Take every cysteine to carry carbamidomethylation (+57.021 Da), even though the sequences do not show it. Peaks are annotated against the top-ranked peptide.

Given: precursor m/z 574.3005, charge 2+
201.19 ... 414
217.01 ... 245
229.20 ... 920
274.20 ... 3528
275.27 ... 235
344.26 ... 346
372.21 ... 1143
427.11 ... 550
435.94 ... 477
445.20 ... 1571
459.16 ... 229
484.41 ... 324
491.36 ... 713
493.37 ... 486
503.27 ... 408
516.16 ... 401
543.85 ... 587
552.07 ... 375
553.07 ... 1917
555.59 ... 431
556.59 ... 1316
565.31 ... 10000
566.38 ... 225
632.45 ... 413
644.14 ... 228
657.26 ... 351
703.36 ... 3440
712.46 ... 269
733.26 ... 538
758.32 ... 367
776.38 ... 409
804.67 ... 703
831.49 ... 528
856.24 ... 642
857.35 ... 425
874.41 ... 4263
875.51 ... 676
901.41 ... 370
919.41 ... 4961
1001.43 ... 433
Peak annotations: [(491.36, "y4"), (703.36, "y6 +PD"), (804.67, "y7 +T"), (919.41, "y8 +D"), (229.20, "b2 +VE"), (344.26, "b3 +D"), (445.20, "b4 +T"), (657.26, "b6 +PD"), (901.41, "y8-H2O"), (427.11, "b4-H2O"), (201.19, "a2"), (565.31, "p-H2O^2")]
Top hit: VEDTPDLPQK(+6.02) 0.65
Measured neutral mass: 1146.586 Da

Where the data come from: The specimen is from Saccharomyces cerevisiae. Protein digestion was performed with trypsin. The spectra were recorded on LTQ Orbitrap. Fragment m/z values are accurate only to about 0.5.